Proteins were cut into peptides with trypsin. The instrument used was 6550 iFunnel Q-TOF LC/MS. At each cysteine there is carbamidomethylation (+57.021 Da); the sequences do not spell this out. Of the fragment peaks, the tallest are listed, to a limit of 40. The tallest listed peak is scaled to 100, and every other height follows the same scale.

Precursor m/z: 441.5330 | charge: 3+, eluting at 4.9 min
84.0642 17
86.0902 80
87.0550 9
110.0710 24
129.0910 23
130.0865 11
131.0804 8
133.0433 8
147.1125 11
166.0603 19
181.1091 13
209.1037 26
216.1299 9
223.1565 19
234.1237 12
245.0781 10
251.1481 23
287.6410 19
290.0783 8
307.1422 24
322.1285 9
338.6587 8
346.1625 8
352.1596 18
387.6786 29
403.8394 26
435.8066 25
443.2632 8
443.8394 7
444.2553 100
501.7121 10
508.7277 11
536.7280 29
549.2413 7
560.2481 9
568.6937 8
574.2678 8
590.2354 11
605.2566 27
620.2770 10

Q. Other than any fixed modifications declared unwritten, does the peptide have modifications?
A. No modification to report.

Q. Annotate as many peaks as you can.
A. {"imm(N)": 87.0550, "imm(H)": 110.0710, "y1-NH3": 130.0865, "imm(C(cam))": 133.0433, "y1": 147.1125, "a2": 223.1565, "b2": 251.1481, "b5²⁺": 287.6410, "y2": 307.1422, "internal HAH": 346.1625, "b6²⁺": 352.1596, "b7²⁺": 387.6786, "y10³⁺": 403.8394, "b9²⁺": 508.7277, "y9²⁺": 536.7280, "y4": 549.2413, "b5": 574.2678, "y10²⁺": 605.2566, "y5": 620.2770}

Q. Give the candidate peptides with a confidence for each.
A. LHAHDEANQCK (very strong)